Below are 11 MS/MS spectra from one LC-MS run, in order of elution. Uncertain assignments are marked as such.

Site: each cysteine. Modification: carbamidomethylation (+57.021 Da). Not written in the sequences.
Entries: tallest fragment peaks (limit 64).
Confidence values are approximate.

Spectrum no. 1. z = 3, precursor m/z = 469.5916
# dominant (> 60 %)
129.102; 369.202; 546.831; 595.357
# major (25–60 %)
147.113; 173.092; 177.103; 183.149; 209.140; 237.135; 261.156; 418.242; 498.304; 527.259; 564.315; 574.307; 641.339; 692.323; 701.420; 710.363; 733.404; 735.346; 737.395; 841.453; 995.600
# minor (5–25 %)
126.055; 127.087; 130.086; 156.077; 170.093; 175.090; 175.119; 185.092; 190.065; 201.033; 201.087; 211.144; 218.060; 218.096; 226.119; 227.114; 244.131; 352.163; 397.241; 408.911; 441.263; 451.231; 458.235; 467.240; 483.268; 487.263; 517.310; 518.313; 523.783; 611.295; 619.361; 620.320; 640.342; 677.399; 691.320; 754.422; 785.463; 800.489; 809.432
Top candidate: GCPPPIAVKPASGR 0.90
Error: +2.1 ppm
Neutral mass: 1405.753 Da
Peak identities:
y1 175.119
a2 190.065
b2 218.060
y12³⁺ 397.241
y9-NH3²⁺ 441.263
y5 487.263
y10²⁺ 498.304
y11²⁺ 546.831
y12²⁺ 595.357
y8 785.463
y10 995.600
Probably mixed in: HVDVLINK/2 at m/z 469.28, with y1 147.113, b2 237.135, y2 261.156, b3 352.163, b4 451.231, b5 564.315, b6 677.399, y6 701.420, y7 800.489

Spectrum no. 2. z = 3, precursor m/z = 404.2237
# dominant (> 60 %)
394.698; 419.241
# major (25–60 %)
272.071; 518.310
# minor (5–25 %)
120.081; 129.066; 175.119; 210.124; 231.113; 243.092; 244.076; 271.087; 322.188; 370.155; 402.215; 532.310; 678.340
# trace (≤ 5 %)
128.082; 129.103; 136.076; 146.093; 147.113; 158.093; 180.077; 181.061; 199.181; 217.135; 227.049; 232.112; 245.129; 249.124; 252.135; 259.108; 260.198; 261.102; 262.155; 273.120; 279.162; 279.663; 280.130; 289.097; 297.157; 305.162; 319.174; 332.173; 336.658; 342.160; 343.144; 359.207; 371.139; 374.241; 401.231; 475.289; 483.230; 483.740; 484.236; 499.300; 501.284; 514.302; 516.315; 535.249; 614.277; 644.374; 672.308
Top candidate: LLQALHTDGSR 0.90
Error: +2.2 ppm
Neutral mass: 1209.649 Da
Peak identities:
y1-NH3 158.093
y1 175.119
a2 199.181
y2 262.155
y3 319.174
y6²⁺ 336.658
y9-H2O²⁺ 483.740
y9-NH3²⁺ 484.236
y5 535.249
y6 672.308

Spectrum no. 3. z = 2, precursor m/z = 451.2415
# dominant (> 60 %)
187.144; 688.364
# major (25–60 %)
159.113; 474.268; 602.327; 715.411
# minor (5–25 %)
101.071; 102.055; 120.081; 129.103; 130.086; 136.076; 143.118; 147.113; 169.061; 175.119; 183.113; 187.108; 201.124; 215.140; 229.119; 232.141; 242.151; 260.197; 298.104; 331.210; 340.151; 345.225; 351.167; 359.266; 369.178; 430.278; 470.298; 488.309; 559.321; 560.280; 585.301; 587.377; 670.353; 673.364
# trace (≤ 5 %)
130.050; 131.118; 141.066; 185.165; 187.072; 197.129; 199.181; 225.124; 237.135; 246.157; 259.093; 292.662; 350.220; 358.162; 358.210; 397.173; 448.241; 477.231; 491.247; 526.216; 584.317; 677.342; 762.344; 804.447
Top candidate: ELDALQGR 0.80
Neutral mass: 900.468 Da
Peak identities:
immonium Q 101.071
a1 102.055
y1 175.119
a2 215.140
b2-H2O 225.124
y2 232.141
b3-H2O 340.151
b3 358.162
b6 670.353
Probably mixed in: SVIQEVAR/2 at m/z 451.26, with b2 187.108, y2 246.157, y3 345.225, y4 474.268, y5 602.327, y6 715.411

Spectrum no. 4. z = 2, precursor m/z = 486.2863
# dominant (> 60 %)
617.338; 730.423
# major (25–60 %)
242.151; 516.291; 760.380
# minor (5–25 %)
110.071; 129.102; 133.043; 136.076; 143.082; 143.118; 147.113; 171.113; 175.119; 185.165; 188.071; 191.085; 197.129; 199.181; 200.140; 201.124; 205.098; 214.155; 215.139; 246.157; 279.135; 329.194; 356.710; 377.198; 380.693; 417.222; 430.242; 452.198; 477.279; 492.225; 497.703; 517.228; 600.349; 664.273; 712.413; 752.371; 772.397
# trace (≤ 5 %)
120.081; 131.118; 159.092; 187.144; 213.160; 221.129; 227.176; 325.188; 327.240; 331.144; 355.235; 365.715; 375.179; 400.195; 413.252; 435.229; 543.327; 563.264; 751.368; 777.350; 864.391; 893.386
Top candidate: AGILTVNQR 0.99
Error: +2.1 ppm
Neutral mass: 970.558 Da
Peak identities:
int. GI-CO 143.118
int. GI 171.113
y1 175.119
int. LT-CO 187.144
int. LT-H2O 197.129
int. IL-CO 199.181
int. TV 201.124
a3 214.155
int. LT 215.139
int. IL 227.176
b3 242.151
a4 327.240
b4 355.235
y6-H2O²⁺ 356.710
y6²⁺ 365.715
y3-NH3 400.195
y7-H2O²⁺ 413.252
y3 417.222
p-H2O²⁺ 477.279
y4 516.291
y5 617.338
y6-H2O 712.413
y6 730.423

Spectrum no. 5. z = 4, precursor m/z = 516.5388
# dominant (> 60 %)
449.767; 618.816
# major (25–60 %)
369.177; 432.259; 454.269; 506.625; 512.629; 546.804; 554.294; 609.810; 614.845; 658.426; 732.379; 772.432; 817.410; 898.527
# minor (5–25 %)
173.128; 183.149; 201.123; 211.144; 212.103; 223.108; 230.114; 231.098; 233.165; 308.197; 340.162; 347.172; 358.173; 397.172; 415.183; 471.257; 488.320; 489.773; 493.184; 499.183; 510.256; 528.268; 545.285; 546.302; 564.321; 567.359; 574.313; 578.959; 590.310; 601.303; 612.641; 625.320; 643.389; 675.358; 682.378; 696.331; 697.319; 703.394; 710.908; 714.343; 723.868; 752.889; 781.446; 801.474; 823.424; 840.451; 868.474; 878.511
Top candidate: EGDIIPPLTGATPPHIGHLK 0.90
Error: +2.4 ppm
Neutral mass: 2062.126 Da
Peak identities:
int. TGA 230.114
int. IPP 308.197
b4-H2O 397.172
b4 415.183
y8²⁺ 449.767
b5-H2O 510.256
y15³⁺ 512.629
b5 528.268
y11²⁺ 564.321
y5 567.359
y12²⁺ 614.845
b6 625.320
y14-H2O²⁺ 710.908
y7 801.474
y8 898.527
Probably mixed in: GPGYGILSIR/2 at m/z 516.80, with b3 212.103, y4 488.320, y6 658.426, y8 878.511

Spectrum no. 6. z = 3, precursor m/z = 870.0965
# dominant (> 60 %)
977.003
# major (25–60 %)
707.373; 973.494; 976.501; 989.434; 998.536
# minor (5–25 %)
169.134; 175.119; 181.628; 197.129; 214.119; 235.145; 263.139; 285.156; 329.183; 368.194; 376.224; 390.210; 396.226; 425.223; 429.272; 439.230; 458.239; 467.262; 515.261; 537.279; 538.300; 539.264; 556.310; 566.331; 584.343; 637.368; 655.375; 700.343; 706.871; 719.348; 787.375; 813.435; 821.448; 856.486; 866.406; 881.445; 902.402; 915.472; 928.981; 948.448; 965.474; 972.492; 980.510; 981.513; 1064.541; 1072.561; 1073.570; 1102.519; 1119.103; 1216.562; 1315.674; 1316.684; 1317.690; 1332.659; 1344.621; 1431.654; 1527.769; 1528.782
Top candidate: VYLFDNNVVLSGANLSDSYFTNR 0.99
Error: +2.7 ppm
Neutral mass: 2607.268 Da
Peak identities:
y1 175.119
a2 235.145
b2 263.139
int. LSGA 329.183
b3 376.224
y3 390.210
y4 537.279
y5 700.343
y6 787.375
b7 866.406
y7 902.402
b8-NH3 948.448
b8 965.474
y8 989.434
b9 1064.541
y9 1102.519
y10 1216.562
y12 1344.621
y13 1431.654
Probably mixed in: AAAAATVVPPMVGGPPFVGPVGFGPADR/3 at m/z 869.13, with b3 214.119, b4 285.156, y4 458.239, y5 515.261, b7 556.310, b8 655.375, y7 719.348, y9 915.472, y10 972.492, y13 1315.674

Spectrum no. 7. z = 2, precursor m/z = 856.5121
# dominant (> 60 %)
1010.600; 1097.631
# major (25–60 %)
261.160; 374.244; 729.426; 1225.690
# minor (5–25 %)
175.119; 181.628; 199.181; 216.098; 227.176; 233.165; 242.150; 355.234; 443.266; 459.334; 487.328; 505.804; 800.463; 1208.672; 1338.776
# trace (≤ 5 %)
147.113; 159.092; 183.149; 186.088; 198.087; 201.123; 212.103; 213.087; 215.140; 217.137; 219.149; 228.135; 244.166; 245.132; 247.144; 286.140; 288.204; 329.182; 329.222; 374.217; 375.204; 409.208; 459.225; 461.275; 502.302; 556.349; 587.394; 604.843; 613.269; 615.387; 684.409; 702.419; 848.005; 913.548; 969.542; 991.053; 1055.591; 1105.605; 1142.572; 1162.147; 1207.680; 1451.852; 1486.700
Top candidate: LFLLQSPLAPSGLSLR 0.99
Error: +3.7 ppm
Neutral mass: 1711.010 Da
Peak identities:
y1 175.119
int. QS-H2O 198.087
int. LL-CO 199.181
int. LS 201.123
int. QS 216.098
int. LL 227.176
a2 233.165
int. LQ 242.150
b2 261.160
y2 288.204
int. LQS 329.182
int. LLQ 355.234
b3 374.244
a4 459.334
b4 487.328
int. FLLQ 502.302
y10²⁺ 505.804
a5 587.394
b5 615.387
b6-H2O 684.409
b6 702.419
y7 729.426
y8 800.463
y9 913.548
y10 1010.600
y11 1097.631
b12-NH3 1207.680
y12-NH3 1208.672
y12 1225.690
y13 1338.776
y14 1451.852

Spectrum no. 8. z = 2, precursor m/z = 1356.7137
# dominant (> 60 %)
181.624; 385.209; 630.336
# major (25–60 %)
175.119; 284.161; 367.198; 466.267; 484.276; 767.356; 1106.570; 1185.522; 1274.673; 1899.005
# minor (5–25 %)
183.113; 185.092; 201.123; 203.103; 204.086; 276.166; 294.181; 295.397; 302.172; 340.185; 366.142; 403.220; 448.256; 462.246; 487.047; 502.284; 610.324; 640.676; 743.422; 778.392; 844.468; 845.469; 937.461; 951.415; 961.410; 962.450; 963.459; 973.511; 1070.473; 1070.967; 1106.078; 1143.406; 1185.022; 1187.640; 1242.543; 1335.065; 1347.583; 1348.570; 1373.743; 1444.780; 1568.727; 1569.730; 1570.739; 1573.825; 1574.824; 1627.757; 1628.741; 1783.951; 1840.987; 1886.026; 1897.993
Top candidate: TTVTVPTDGGPIEAVSTIETLPAWTR 0.99
Error: +4.1 ppm
Neutral mass: 2711.413 Da
Peak identities:
y1 175.119
int. TV-H2O 183.113
b2-H2O 185.092
int. TV 201.123
b2 203.103
y2 276.166
b3-H2O 284.161
b3 302.172
int. PIE 340.185
b4-H2O 385.209
b4 403.220
y3 462.246
b5-H2O 484.276
b5 502.284
y5 630.336
y6 743.422
y7 844.468
y7+i 845.469
y8 973.511
y21²⁺ 1106.078
y10 1187.640
y11 1274.673
y12 1373.743
y13 1444.780
y14 1573.825
y14+i 1574.824
y16 1783.951
y17 1840.987
y18 1897.993
y18+i 1899.005

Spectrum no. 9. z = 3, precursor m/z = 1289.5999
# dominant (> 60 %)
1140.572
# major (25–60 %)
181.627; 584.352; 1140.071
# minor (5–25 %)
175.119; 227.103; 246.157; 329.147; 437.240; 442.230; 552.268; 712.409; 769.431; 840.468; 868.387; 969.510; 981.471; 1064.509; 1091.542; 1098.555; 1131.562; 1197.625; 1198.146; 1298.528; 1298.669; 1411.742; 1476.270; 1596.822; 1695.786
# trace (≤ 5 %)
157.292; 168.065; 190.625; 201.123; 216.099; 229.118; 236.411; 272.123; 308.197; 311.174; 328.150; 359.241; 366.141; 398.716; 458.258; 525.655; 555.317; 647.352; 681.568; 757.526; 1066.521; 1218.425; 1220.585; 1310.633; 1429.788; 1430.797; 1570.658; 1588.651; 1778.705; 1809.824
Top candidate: VEDGEGEEEEDLSGLPPLEDMGQLTVEEAGQPGALAR 0.90
Error: +2.4 ppm
Neutral mass: 3865.778 Da
Peak identities:
y1 175.119
a2 201.123
b2 229.118
y2 246.157
int. LPP 308.197
y3 359.241
int. PPLE 437.240
int. PPLED 552.268
y6 584.352
y7 712.409
y8 769.431
y9 840.468
y10 969.510
y21²⁺ 1091.542
y11 1098.555
y22-NH3²⁺ 1131.562
y22²⁺ 1140.071
y22²⁺+i 1140.572
y12 1197.625
b11 1218.425
y13 1298.669
y14 1411.742
b15 1588.651
y16 1596.822

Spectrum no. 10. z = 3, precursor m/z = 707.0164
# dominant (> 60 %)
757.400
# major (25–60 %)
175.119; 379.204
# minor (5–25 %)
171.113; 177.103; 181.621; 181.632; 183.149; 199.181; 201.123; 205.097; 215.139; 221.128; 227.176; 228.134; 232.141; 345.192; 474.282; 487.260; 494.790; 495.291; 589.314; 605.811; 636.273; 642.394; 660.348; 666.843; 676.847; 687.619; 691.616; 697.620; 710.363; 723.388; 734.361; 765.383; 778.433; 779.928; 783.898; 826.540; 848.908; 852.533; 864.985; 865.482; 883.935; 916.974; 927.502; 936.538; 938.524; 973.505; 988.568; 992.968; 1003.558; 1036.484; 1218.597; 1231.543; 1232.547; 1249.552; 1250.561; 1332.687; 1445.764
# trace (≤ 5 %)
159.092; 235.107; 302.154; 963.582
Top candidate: GIGVFGDMAQDTGIPADIWR 0.90
Error: +3.3 ppm
Neutral mass: 2118.027 Da
Peak identities:
immonium W 159.092
b2 171.113
y1 175.119
b3 228.134
y6²⁺ 379.204
y3 474.282
y4 589.314
y5 660.348
y6 757.400
y8 927.502
b13-H2O 1231.543
b13-H2O+i 1232.547
b13 1249.552
b13+i 1250.561

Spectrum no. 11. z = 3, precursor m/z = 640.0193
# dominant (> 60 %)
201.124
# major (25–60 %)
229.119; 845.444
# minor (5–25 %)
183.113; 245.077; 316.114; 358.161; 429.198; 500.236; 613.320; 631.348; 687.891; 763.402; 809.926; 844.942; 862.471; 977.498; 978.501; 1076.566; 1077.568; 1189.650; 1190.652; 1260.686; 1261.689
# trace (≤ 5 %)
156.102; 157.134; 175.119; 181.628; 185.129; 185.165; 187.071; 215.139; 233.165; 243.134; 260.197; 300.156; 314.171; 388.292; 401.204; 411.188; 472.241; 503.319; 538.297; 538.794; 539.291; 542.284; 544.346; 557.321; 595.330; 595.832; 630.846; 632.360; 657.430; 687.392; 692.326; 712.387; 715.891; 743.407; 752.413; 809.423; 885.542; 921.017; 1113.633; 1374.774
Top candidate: FISSEQIPMEVIANVIK 0.90
Error: +4.1 ppm
Neutral mass: 1917.036 Da
Peak identities:
a2 233.165
y2 260.197
y5 544.346
y10²⁺ 557.321
y6 657.430
b6 692.326
y8 885.542
y10 1113.633
Probably mixed in: DLADELALVDVMEDKLK/3 at m/z 639.67, with b2 229.119, b3 300.156, y3 388.292, y4 503.319, y5 632.360, y6 763.402, y7 862.471, y8 977.498, y9 1076.566, y10 1189.650, y11 1260.686

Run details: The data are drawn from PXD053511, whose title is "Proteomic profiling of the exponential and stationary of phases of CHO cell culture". Biological source: Cricetulus griseus. A non-antibody-producing CHO-K1GS cell line was grown in shake flasks to compare the proteome of exponential and stationary growth phases. Cells were harvested at 96 h (exponential, n = 4 flasks) and at 168 h (stationary, n = 4 flasks) after seeding. The sample: strain: CHO-K1GS (non-antibody producing); material: cell pellet; medium: CD FortiCHO with 4 mM L-glutamine; treatment: cycloheximide before harvest; dose: 100 µg/ml for 5 min; time: 96 h (exponential phase). For digestion, trypsin was used. Instrument and fragmentation method: Orbitrap Eclipse, HCD.